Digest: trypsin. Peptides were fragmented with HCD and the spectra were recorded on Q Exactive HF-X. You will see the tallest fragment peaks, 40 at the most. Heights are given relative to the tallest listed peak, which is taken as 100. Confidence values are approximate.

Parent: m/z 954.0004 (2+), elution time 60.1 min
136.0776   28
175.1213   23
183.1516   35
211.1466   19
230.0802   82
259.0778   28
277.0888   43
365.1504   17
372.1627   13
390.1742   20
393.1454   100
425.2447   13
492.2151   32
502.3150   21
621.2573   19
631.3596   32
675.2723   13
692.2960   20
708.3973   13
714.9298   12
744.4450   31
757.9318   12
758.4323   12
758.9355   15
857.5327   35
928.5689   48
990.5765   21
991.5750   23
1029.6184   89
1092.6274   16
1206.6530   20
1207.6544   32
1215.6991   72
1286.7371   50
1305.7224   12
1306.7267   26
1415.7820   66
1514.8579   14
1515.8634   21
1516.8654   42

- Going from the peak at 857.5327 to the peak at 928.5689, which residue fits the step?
  The observed gap, 71.0362, agrees with the residue mass of alanine (A), 71.0371.

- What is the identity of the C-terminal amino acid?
  R, arginine.

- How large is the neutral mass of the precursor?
  (m/z − 1.00728) × 2 = 1905.986 Da.

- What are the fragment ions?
  175.12 y1, 502.32 y4, 631.36 y5, 744.45 y6, 857.53 y7, 928.57 y8, 1029.62 y9, 1215.70 y10, 1286.74 y11, 1415.78 y12, 708.40 y12++, 1514.86 y13, 757.93 y13++, 230.08 b2, 393.15 b3, 492.22 b4, 621.26 b5, 692.30 b6, 675.27 b6-NH3, 365.15 a3, 136.08 Y immonium, 758.43 y13++ 13C, 758.94 y13++ 13C2

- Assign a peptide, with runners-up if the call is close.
  DNYVEAWTALIEAQKR
Certainty: 0.99
Probable co-eluting peptide: EM[+15.9949]LPIVDTPTIEYIVR, charge 2, m/z 953.02; its peaks: 277.09 b2, 390.17 b3, 990.58 y8, 1206.65 y10, 1305.72 y11, 1515.86 y13